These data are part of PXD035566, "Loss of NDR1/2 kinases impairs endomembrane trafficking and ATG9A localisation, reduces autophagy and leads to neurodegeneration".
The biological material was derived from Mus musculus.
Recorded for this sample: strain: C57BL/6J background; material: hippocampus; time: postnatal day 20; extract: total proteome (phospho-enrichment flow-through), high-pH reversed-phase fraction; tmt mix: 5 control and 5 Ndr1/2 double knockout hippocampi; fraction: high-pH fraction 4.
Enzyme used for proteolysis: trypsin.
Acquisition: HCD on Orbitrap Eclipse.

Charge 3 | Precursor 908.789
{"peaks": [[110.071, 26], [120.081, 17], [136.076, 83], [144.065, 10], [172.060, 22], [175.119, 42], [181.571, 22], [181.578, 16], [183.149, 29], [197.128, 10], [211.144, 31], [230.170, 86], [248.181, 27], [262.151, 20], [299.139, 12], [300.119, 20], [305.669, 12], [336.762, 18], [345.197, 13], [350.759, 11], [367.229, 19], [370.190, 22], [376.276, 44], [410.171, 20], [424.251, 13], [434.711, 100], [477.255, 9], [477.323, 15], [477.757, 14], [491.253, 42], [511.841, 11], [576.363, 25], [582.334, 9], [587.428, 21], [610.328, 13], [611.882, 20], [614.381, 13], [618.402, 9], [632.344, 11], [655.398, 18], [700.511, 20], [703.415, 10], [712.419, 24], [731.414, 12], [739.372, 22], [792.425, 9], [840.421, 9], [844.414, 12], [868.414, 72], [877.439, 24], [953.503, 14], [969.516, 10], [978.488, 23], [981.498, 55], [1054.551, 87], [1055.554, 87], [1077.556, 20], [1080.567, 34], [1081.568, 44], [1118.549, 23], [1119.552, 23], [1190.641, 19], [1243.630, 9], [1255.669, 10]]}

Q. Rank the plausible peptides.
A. [TMT6plex]-HGWEELVYYTVPLIQEM[Oxidation]ESR (confident, 99%)

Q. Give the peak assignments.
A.
110.07	H immonium
136.08	Y immonium
175.12	y1
230.17	intact tag
262.15	y2
305.67	b3 2+
367.23	b1
370.19	b4 2+
424.25	b2
434.71	b5 2+
491.25	b6 2+
582.33	a3
610.33	b3
739.37	b4
840.42	a5
844.41	y7-CH4SO
868.41	b5
953.50	a6
981.50	b6
1054.55	y9-CH4SO
1055.55	y9-CH4SO iso1
1080.57	b7
1081.57	b7 iso1
1118.55	y9
1119.55	y9 iso1
1243.63	b8

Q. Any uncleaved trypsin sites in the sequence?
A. None were missed.

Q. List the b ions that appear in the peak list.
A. b1, b2, b3, b4, b5, b6, b7 and b8.

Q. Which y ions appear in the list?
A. y1, y2 and y9.

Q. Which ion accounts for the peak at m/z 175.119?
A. Ion: y1. m/z: 175.119. Corresponds to the last residue (R), charge 1+.